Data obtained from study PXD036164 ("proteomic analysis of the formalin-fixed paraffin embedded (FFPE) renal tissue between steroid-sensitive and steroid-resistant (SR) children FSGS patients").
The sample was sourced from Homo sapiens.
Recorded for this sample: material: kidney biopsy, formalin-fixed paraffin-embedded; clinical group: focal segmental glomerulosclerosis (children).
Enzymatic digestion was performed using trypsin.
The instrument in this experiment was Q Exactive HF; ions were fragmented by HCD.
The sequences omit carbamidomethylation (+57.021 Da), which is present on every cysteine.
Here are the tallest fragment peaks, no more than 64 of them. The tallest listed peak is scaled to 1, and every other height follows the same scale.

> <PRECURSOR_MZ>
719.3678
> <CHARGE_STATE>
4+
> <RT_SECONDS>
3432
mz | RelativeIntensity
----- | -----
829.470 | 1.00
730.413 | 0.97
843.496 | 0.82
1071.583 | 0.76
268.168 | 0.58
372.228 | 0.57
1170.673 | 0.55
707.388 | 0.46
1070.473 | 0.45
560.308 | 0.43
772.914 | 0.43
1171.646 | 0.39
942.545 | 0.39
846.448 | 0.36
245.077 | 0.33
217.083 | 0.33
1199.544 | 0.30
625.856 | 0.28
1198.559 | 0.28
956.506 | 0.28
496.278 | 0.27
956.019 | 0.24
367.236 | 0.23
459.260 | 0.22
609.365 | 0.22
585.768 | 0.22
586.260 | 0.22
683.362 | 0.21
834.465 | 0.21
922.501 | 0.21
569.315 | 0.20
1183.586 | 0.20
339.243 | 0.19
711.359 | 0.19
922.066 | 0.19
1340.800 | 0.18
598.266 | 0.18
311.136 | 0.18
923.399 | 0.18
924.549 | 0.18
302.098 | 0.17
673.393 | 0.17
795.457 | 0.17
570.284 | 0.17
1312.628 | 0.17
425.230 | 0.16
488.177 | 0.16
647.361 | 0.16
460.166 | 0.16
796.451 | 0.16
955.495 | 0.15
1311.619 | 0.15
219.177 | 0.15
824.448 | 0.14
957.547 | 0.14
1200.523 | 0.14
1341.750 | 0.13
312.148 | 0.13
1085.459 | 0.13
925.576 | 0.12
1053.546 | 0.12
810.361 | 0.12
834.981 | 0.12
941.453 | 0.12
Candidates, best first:
  DGTTHQTSLELFMYLNEVAGK[+14.0157]HGVGR [35%]
Precursor neutral mass: 2873.442 Da
Fragment matches: [(560.308, "y11-H2O 2+"), (569.315, "y11 2+"), (625.856, "y12 2+"), (707.388, "y13 2+"), (772.914, "y14 2+"), (795.457, "y8"), (846.448, "y15 2+"), (941.453, "b9"), (1070.473, "b10"), (1183.586, "b11"), (1312.628, "b12-H2O")]